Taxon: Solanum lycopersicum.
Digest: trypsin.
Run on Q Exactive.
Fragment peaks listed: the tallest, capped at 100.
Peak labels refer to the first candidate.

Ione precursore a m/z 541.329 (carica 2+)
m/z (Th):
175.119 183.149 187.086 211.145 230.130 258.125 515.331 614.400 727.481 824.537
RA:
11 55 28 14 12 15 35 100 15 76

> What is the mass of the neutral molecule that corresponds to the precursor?
Mass (neutral) 1080.643 Da, computed as (m/z − 1.00728) × 2.

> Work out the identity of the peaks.
175.119,y1 +R
515.331,y5
614.400,y6 +V
727.481,y7 +I
824.537,y8 +P
258.125,b2 +AW
230.130,a2
183.149,int PI-28
211.145,int PI

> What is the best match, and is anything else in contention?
{"AWPIVGGLIR": "secure"}

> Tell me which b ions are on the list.
b2.

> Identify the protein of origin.
sterol 14alpha-demethylase (CYP51, A0A3Q7E9P0), residues 43 to 52.

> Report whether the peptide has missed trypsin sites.
The peptide contains none.